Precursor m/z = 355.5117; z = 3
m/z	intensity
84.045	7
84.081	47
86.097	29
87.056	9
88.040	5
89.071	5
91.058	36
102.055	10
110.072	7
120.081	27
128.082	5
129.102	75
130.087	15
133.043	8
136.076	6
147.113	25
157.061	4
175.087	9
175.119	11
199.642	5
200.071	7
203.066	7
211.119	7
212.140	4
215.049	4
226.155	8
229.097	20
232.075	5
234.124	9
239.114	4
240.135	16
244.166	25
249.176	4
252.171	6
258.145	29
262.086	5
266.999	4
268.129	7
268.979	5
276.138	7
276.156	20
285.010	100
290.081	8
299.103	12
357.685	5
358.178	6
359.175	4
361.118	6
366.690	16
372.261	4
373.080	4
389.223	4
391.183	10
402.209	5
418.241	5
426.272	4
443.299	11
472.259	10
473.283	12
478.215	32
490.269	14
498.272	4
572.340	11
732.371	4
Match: NFAC(cam)EAKPK, confident, 99%
Precursor mass error: +1.1 ppm
Share of listed intensity explained: 40%
Backbone bonds with an ion: 7 of 8
Order not fixed by the main ion series: N1-F2
Fragment matches: y_1 = 147.11, y_2 = 244.17, y_3 = 372.26, y_4 = 443.30, y_5 = 572.34, y_6 = 732.37, y_6^2+ = 366.69, y_7^2+ = 402.21, y_1-H2O = 129.10, y_1-NH3 = 130.09, y_2-H2O = 226.16, y_4-NH3 = 426.27, y_6-H2O^2+ = 357.69, y_6-NH3^2+ = 358.18, a_1 = 87.06, a_2 = 234.12, internal AC(cam)E = 361.12, imm. E-H2O = 84.05, imm. K-NH3 = 84.08, imm. E = 102.06, imm. F = 120.08, imm. C(cam) = 133.04

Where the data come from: Organism: Borreliella burgdorferi. Experimental condition: run type: fraction series; strain: B31-5A4; extract: total proteome, high pH reversed-phase fractionation; fraction: fraction 11.